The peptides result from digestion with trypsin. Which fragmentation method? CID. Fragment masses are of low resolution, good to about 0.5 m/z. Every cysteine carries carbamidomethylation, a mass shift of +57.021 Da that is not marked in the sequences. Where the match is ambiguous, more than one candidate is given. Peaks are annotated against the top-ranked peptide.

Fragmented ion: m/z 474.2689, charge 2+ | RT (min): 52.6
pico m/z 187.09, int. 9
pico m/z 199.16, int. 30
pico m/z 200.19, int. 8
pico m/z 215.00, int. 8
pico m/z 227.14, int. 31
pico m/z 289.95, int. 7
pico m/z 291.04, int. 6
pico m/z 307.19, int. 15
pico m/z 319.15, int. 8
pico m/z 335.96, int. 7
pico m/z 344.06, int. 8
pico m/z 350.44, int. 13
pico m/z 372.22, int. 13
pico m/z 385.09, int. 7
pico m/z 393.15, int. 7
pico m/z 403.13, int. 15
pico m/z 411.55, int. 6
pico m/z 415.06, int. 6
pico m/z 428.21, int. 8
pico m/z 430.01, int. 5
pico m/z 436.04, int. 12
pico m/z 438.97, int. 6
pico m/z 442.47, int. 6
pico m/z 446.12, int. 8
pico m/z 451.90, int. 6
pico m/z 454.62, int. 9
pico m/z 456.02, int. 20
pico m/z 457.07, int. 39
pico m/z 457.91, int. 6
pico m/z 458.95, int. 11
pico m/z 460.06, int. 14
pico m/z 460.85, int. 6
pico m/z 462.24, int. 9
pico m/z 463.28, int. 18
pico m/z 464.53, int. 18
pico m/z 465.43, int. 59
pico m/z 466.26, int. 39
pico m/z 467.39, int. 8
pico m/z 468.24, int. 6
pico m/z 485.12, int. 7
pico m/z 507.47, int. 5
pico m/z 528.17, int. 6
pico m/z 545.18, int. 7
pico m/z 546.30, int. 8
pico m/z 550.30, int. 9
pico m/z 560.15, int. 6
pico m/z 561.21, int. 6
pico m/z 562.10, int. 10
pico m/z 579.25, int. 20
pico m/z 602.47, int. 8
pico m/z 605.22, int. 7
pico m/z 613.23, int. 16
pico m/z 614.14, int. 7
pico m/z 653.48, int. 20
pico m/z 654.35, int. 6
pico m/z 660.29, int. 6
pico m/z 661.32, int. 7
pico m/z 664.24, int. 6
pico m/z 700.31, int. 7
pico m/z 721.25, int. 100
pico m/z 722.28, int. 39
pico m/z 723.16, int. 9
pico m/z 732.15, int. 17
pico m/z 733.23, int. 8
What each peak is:
mz,ion
199.16,a2
227.14,b2
289.95,y2
385.09,y3-H2O
403.13,y3
465.43,parent-H2O^2
528.17,b5-NH3
545.18,b5
550.30,y4
664.24,y5
721.25,y6
722.28,y6 13C
Matches:
  LLGNFLDR	98%
Modified residues: none; Chemical formula: C43H70N12O12; Precursor mass error: -0.4 ppm; Matched intensity: 37%; Bond coverage: 5 of 7